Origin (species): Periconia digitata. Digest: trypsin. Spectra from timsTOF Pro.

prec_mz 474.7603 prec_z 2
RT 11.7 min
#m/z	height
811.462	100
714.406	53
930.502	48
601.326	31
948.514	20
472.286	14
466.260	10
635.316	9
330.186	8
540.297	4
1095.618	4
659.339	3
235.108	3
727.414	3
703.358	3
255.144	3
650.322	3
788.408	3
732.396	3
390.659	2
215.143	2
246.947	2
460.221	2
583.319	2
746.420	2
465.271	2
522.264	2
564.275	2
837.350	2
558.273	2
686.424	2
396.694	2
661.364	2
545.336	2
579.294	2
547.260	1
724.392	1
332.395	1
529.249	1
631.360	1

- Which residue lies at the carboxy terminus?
  R = arginine.

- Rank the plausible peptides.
  * HPLESLPR [0.99]

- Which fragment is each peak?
  472.286 -> y4, 601.326 -> y5, 714.406 -> y6, 811.462 -> y7, 564.275 -> b5, 255.144 -> y2-NH3, 583.319 -> y5-H2O, 330.186 -> b3-H2O, 659.339 -> b6-H2O, 948.514 -> precursor, 540.297 -> int(PLESL)

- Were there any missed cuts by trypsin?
  No missed sites.